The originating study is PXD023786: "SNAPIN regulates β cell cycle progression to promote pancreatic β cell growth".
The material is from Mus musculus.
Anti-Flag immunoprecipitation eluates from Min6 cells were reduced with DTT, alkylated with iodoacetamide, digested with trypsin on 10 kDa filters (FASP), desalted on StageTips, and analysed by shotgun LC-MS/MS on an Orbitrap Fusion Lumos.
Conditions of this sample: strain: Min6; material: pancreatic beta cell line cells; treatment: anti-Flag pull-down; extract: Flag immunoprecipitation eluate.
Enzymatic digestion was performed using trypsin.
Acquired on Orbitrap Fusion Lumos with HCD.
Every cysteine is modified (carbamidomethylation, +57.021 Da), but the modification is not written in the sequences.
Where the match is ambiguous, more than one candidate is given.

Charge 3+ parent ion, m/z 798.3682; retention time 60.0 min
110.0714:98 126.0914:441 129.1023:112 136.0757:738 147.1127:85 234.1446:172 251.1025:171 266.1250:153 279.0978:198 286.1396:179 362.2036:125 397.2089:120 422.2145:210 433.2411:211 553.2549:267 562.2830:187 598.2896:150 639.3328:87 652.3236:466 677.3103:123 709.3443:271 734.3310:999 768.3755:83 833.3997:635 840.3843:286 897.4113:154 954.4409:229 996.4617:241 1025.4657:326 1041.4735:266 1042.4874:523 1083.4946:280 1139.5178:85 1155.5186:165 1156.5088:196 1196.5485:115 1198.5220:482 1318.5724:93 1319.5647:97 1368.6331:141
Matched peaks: 110.0714: imm(H); 126.0914: imm(K(ac)-NH3); 129.1023: y1-H2O; 136.0757: imm(Y); 147.1127: y1; 234.1446: y2; 251.1025: int SY; 266.1250: b2; 286.1396: int K[Acetyl]D; 362.2036: y3; 422.2145: b4; 433.2411: y4; 553.2549: b5; 562.2830: y5; 598.2896: b11++; 652.3236: b6; 677.3103: y6; 709.3443: b7; 734.3310: y7; 833.3997: y8; 840.3843: b8; 897.4113: b9; 996.4617: y9; 1025.4657: b10; 1083.4946: y10; 1198.5220: y11; 1368.6331: y12
Putative IDs:
  HQGVMVGMGQK[Acetyl]DSYVGDEAQSK: almost certain
PTMs: acetylation on K11 | Mass error: +1.7 ppm | Explained intensity: 77% | Bonds covered: 19 of 21 | Stretches of unproven order: H1-Q2, G3-V4
Probably mixed in: YDYNSGEELESYK, charge 2, m/z 798.84; its peaks: 279.0978: b2; 397.2089: y3; 639.3328: y5; 768.3755: y6; 954.4409: y8; 1041.4735: y9; 1155.5186: y10; 1318.5724: y11